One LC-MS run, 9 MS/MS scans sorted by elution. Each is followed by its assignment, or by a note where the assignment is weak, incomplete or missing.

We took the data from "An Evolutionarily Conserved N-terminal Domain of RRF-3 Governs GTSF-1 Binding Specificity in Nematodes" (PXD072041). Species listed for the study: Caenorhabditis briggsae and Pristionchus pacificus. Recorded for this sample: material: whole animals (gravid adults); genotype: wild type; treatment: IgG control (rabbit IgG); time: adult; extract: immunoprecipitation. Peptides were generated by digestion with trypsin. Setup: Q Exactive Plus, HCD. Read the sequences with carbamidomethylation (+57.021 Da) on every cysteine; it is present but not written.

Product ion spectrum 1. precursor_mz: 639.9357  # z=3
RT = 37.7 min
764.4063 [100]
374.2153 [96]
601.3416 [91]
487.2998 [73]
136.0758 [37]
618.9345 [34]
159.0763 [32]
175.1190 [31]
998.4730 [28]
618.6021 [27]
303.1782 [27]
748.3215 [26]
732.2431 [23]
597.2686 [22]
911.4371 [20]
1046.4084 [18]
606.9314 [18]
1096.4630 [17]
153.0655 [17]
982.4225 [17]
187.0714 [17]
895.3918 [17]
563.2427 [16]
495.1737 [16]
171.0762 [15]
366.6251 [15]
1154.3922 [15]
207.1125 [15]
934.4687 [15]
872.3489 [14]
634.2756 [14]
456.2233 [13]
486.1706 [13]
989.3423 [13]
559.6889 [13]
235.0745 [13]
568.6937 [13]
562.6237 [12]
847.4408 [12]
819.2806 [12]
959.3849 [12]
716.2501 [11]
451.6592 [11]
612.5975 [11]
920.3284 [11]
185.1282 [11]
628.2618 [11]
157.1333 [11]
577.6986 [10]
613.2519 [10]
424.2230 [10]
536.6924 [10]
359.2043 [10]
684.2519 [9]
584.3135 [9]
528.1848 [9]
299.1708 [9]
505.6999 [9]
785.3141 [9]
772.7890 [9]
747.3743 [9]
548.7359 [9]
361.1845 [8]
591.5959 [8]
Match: DAGMHGM[Dioxidation]STSM[Oxidation]YNLAQR
Reliability: uncertain, 60%
Next best: DAGM[Dioxidation]HGMSTSM[Oxidation]YNLAQR (outside chance, 25%)
The fragments leave the site open.
Peak assignments (best match): imm. Y = 136.0758; internal LA-CO = 157.1333; a2 = 159.0763; y1 = 175.1190; internal LA = 185.1282; b2 = 187.0714; internal SM[Oxidation] = 235.0745; internal NLA = 299.1708; y2 = 303.1782; b7++ = 366.6251; y3 = 374.2153; y7-CH4SO++ = 424.2230; b9-H2O++ = 451.6592; y7++ = 456.2233; y4 = 487.2998; b10-H2O++ = 495.1737; b11-H2O++ = 568.6937; b11++ = 577.6986; y5-NH3 = 584.3135; y5 = 601.3416; p-CH4SO+++ = 618.6021; p-CH4SO+++ isotope = 618.9345; b13++ = 716.2501; b7 = 732.2431; y6-NH3 = 747.3743; y6 = 764.4063; b14++ = 772.7890; b8 = 819.2806; y7-CH4SO = 847.4408; b16++ = 872.3489; y7 = 911.4371; b9 = 920.3284; y8-CH4SO = 934.4687; b10-H2O = 989.3423; y8 = 998.4730; b11 = 1154.3922

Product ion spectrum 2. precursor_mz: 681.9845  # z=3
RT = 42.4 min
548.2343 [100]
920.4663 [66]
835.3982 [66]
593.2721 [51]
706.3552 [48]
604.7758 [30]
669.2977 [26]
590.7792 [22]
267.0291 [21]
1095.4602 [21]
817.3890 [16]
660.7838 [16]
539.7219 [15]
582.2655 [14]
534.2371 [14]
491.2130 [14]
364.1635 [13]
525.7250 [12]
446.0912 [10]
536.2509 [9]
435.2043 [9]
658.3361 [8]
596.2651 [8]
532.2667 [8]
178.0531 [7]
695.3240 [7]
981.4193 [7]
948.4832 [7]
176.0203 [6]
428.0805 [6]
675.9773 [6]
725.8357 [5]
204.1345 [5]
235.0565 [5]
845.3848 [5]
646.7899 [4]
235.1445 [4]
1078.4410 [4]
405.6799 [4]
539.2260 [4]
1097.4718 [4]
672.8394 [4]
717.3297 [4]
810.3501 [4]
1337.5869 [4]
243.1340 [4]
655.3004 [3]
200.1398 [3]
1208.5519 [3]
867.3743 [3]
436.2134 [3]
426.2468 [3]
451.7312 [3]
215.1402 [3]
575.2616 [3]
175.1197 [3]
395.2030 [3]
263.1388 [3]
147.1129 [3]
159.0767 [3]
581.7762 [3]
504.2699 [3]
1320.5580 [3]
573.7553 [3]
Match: TGVHHYN[Deamidated]GNNIELGTACGK at M+1
Reliability: probable, 90%
Peak assignments: y1 = 147.1129; b2 = 159.0767; y2 = 204.1345; internal IE-CO = 215.1402; internal IE = 243.1340; y3 = 364.1635; b4 = 395.2030; b7++ = 405.6799; y4 = 435.2043; b9++ = 491.2130; a5 = 504.2699; b5 = 532.2667; y5 = 536.2509; b10-H2O++ = 539.2260; b10-NH3++ = 539.7219; b10++ = 548.2343; y6-H2O = 575.2616; y6 = 593.2721; b11-NH3++ = 596.2651; b11++ = 604.7758; b12-NH3++ = 660.7838; b12++ = 669.2977; p-NH3+++ = 675.9773; b6 = 695.3240; y7 = 706.3552; b13-NH3++ = 717.3297; b13++ = 725.8357; b7 = 810.3501; y8-H2O = 817.3890; y8 = 835.3982; b8 = 867.3743; y9 = 948.4832; b9 = 981.4193; b10-NH3 = 1078.4410; b10 = 1095.4602; b11 = 1208.5519; b12-NH3 = 1320.5580; b12 = 1337.5869

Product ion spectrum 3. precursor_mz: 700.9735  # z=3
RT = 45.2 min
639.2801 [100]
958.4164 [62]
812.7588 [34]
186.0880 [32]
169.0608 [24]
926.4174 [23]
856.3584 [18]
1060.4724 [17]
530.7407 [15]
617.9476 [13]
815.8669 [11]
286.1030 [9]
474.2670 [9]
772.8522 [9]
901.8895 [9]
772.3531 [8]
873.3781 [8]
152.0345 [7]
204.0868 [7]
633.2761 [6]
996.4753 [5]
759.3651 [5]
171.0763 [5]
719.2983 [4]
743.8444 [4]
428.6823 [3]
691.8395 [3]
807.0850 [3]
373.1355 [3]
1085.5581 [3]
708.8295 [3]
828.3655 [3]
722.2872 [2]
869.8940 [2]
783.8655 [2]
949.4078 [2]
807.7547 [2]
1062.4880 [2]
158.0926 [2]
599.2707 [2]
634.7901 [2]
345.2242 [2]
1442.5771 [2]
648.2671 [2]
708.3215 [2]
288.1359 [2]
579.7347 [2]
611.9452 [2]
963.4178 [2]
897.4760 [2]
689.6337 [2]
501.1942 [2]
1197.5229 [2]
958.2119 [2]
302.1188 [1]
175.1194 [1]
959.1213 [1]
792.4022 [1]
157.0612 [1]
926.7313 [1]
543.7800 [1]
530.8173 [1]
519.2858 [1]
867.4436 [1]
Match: GQP[Oxidation]GDSGAFAHPGM[Oxidation]P[Oxidation]GDEGLR
Reliability: favoured, 65%
Next best: GQP[Oxidation]GDSGAFAHP[Oxidation]GMP[Oxidation]GDEGLR (outside chance, 10%)
The fragments leave the site open.
Peak assignments (best match): a2 = 158.0926; b2-NH3 = 169.0608; internal P[Oxidation]G = 171.0763; y1 = 175.1194; b2 = 186.0880; internal P[Oxidation]GD = 286.1030; internal PGM[Oxidation] = 302.1188; y3 = 345.2242; internal P[Oxidation]GDS = 373.1355; y4 = 474.2670; internal P[Oxidation]GDSGA = 501.1942; y10++ = 530.7407; y11++ = 599.2707; y12++ = 634.7901; y19+++ = 639.2801; y13++ = 708.3215; y13++ isotope = 708.8295; b15-H2O++ = 719.2983; y14++ = 743.8444; y7 = 759.3651; y15++ = 772.3531; y15++ isotope = 772.8522; y16-CH4SO++ = 783.8655; y16++ = 815.8669; y18-CH4SO++ = 869.8940; y17++ = 873.3781; y18++ = 901.8895; y19-CH4SO++ = 926.4174; y19-H2O++ = 949.4078; y19++ = 958.4164; y9 = 963.4178; y10-CH4SO = 996.4753; y10 = 1060.4724; y11 = 1197.5229

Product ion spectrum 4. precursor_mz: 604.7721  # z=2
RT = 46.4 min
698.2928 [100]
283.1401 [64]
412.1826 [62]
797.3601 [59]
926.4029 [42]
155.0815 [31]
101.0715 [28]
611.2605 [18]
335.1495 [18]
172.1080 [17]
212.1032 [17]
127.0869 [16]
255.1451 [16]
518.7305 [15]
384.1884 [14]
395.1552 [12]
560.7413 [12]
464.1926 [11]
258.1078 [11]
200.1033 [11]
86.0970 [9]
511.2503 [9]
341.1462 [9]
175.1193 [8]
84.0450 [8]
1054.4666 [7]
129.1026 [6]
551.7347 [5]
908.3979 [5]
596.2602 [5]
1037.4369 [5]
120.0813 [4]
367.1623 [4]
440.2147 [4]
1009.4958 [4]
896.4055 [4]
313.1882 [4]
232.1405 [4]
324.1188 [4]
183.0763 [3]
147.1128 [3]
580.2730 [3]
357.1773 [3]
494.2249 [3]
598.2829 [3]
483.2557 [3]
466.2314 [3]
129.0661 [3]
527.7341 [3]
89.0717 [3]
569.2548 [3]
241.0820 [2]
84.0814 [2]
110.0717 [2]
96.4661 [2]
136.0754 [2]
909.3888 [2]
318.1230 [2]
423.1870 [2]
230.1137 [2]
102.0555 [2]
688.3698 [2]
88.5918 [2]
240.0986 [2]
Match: [Delta:H(2)C(2)]-AGQEVSFECR
Reliability: probable, 85%
Peak assignments: imm. E-H2O = 84.0450; imm. Q = 101.0715; imm. E = 102.0555; imm. F = 120.0813; a2 = 127.0869; b2 = 155.0815; y1 = 175.1193; internal QE-CO = 230.1137; internal QE-H2O = 240.0986; a3 = 255.1451; internal QE = 258.1078; b3 = 283.1401; y2-NH3 = 318.1230; y2 = 335.1495; internal QEV = 357.1773; a4 = 384.1884; b4-NH3 = 395.1552; b4 = 412.1826; y3 = 464.1926; a5 = 483.2557; b5-NH3 = 494.2249; b5 = 511.2503; y8-H2O++ = 518.7305; y8++ = 527.7341; b6-H2O = 580.2730; p-NH3++ = 596.2602; b6 = 598.2829; y4 = 611.2605; y5 = 698.2928; y6 = 797.3601; y7-H2O = 908.3979; y7 = 926.4029; y8-NH3 = 1037.4369; y8 = 1054.4666

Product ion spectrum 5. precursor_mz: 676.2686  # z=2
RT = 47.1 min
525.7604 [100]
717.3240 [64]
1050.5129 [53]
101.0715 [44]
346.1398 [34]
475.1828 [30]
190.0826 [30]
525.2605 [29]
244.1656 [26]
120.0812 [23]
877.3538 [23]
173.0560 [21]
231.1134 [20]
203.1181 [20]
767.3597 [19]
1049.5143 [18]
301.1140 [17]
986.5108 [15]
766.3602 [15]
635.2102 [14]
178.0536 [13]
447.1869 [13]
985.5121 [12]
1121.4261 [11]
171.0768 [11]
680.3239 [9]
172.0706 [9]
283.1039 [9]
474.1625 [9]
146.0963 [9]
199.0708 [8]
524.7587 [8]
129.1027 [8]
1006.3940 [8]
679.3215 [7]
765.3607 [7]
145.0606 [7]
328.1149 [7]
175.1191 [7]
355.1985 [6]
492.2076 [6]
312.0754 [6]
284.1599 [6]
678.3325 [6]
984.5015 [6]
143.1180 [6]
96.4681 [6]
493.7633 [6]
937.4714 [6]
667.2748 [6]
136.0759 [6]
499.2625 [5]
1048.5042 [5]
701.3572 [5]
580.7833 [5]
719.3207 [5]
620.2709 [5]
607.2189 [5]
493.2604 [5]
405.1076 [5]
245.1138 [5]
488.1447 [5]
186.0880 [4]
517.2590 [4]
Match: [Delta:H(2)C(2)]-FGDECPSCEPK
Reliability: probable, 85%
Peak assignments: imm. F = 120.0812; y1-H2O = 129.1027; a1 = 146.0963; a2 = 203.1181; b2 = 231.1134; y2 = 244.1656; b3 = 346.1398; y3-H2O = 355.1985; internal DEC = 405.1076; a4 = 447.1869; internal ECPS = 474.1625; b4 = 475.1828; a5 = 607.2189; y5 = 620.2709; b5 = 635.2102; y6 = 717.3240; y7 = 877.3538; y8 = 1006.3940; y9 = 1121.4261

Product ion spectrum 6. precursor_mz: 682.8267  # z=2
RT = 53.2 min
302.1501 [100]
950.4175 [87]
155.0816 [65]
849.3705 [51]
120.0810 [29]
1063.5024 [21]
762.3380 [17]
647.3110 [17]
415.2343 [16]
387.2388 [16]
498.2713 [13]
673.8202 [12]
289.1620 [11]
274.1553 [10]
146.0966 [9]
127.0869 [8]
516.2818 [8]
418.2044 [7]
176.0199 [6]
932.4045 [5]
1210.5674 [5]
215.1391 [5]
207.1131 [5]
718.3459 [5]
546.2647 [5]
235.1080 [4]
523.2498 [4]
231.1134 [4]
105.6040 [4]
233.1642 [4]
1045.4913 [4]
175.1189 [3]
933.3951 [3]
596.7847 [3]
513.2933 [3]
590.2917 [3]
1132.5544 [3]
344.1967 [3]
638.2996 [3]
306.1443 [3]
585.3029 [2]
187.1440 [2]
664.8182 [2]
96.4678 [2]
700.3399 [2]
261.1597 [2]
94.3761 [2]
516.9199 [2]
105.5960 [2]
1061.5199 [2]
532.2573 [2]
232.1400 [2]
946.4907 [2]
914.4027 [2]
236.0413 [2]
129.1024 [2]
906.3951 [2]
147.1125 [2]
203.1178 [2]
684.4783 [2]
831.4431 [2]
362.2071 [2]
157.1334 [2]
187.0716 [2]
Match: [Delta:H(2)C(2)]-AGFLTSDTQEGGR
Reliability: probable, 90%
Peak assignments: imm. F = 120.0810; a2 = 127.0869; b2 = 155.0816; y1 = 175.1189; internal EG = 187.0716; internal LT-CO = 187.1440; internal LT = 215.1391; y2 = 232.1400; internal FL-CO = 233.1642; internal FL = 261.1597; a3 = 274.1553; y3 = 289.1620; b3 = 302.1501; internal FLT-H2O = 344.1967; internal FLT = 362.2071; a4 = 387.2388; b4 = 415.2343; y4 = 418.2044; b5-H2O = 498.2713; b5 = 516.2818; y10-H2O++ = 523.2498; y10++ = 532.2573; y5 = 546.2647; b6-H2O = 585.3029; y11-H2O++ = 596.7847; y6 = 647.3110; p-H2O++ = 673.8202; b7 = 718.3459; y7 = 762.3380; y8 = 849.3705; y9-H2O = 932.4045; y9-NH3 = 933.3951; y9 = 950.4175; y10-H2O = 1045.4913; y10 = 1063.5024; y11 = 1210.5674

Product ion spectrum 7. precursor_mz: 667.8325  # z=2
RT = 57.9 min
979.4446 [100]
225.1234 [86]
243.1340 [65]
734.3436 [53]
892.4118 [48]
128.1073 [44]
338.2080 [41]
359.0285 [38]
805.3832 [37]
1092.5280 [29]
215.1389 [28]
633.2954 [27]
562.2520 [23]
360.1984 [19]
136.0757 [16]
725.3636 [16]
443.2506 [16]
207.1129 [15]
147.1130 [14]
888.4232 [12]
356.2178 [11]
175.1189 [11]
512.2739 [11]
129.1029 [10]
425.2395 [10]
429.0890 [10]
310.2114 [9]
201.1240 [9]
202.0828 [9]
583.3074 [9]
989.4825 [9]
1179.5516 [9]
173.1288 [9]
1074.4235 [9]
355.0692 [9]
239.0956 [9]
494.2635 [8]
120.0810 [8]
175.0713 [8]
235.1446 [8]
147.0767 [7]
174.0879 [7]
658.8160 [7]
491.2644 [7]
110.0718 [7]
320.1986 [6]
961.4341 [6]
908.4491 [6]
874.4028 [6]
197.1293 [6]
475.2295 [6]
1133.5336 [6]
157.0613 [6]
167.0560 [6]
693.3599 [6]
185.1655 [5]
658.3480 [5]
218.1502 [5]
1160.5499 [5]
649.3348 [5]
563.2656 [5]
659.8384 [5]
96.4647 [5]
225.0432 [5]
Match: [Acetyl]-LSISSATASDQGR
Reliability: probable, 85%
Peak assignments: a1 = 128.1073; internal SS-CO = 147.0767; internal SS-H2O = 157.0613; internal SI-CO = 173.1288; internal SS = 175.0713; y1 = 175.1189; internal SI = 201.1240; a2 = 215.1389; b2-H2O = 225.1234; b2 = 243.1340; b3-H2O = 338.2080; b3 = 356.2178; y3 = 360.1984; b4-H2O = 425.2395; b4 = 443.2506; y4 = 475.2295; b5-H2O = 512.2739; b6-H2O = 583.3074; y6 = 633.2954; y7 = 734.3436; y8 = 805.3832; y9-H2O = 874.4028; y9 = 892.4118; y10-H2O = 961.4341; y10 = 979.4446; y11 = 1092.5280; b12 = 1160.5499; y12 = 1179.5516

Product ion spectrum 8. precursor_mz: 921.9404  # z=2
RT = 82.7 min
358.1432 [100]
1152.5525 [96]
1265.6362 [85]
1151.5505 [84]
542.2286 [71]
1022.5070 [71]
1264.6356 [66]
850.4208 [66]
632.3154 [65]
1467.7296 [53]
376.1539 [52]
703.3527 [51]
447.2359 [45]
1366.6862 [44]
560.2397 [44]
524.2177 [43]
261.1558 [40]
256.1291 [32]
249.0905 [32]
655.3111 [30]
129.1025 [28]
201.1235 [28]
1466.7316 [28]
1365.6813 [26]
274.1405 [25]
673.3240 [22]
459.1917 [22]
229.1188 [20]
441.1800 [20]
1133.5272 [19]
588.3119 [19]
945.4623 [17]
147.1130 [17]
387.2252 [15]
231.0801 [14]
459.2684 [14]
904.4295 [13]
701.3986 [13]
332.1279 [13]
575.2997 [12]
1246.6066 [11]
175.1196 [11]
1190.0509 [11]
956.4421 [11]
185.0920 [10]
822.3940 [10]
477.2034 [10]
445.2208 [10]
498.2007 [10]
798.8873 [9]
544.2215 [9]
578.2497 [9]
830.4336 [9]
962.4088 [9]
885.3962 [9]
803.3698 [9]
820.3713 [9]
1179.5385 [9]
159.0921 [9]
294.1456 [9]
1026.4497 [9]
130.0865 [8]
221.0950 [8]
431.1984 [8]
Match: EVM[Oxidation]TTLETAFAGQWNK at M+1
Reliability: secure, 99%
Peak assignments: y1-H2O = 129.1025; y1-NH3 = 130.0865; y1 = 147.1130; imm. W = 159.0921; a2 = 201.1235; internal M[Oxidation]T-CO = 221.0950; b2 = 229.1188; internal M[Oxidation]T-H2O = 231.0801; internal M[Oxidation]T = 249.0905; y2 = 261.1558; b3-H2O = 358.1432; b3 = 376.1539; y3 = 447.2359; b4-H2O = 459.1917; b4 = 477.2034; b5-H2O = 560.2397; y4 = 575.2997; b5 = 578.2497; y5 = 632.3154; b6-H2O = 673.3240; y6 = 703.3527; b7 = 820.3713; y7 = 850.4208; y8-NH3 = 904.4295; y9 = 1022.5070; y10 = 1151.5505; y10 isotope = 1152.5525; y11 = 1264.6356; y11 isotope = 1265.6362; y12 = 1365.6813; y12 isotope = 1366.6862; y13 = 1466.7316; y13 isotope = 1467.7296

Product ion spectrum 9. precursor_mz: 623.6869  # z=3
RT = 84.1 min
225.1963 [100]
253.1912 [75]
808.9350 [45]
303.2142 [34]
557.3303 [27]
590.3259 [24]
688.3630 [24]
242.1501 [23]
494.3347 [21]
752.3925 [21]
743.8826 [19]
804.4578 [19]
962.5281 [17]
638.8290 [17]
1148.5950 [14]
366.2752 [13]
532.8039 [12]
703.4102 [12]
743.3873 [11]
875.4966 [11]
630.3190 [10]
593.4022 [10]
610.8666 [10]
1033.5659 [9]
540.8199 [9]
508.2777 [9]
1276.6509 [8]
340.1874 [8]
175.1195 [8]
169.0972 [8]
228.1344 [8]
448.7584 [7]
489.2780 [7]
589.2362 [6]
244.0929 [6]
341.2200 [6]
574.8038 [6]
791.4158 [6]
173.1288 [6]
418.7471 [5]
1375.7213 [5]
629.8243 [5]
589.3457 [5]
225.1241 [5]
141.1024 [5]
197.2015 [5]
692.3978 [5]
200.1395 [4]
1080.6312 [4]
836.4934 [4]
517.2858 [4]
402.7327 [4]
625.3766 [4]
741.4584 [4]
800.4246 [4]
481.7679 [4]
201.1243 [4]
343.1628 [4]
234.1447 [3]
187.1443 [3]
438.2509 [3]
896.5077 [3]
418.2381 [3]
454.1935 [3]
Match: [Delta:H(2)C(2)]-LLLQVQDASATITADKR
Reliability: favoured, 80%
Peak assignments: y1 = 175.1195; internal QV-CO = 200.1395; a2 = 225.1963; internal QV = 228.1344; internal LQ = 242.1501; internal QD = 244.0929; b2 = 253.1912; y2 = 303.2142; internal LQV = 341.2200; internal VQD = 343.1628; b3 = 366.2752; y7++ = 402.7327; y3 = 418.2381; y8++ = 438.2509; y9++ = 481.7679; y4 = 489.2780; b4 = 494.3347; y10-H2O++ = 508.2777; y10++ = 517.2858; y11++ = 574.8038; y5 = 590.3259; b5 = 593.4022; y12-H2O++ = 629.8243; y12-NH3++ = 630.3190; y12++ = 638.8290; y13++ = 688.3630; y6 = 703.4102; y14-H2O++ = 743.3873; y14-NH3++ = 743.8826; y14++ = 752.3925; y15-NH3++ = 800.4246; y7 = 804.4578; y15++ = 808.9350; b7 = 836.4934; y8 = 875.4966; y9 = 962.5281; y10 = 1033.5659; y11 = 1148.5950; y12 = 1276.6509; y13 = 1375.7213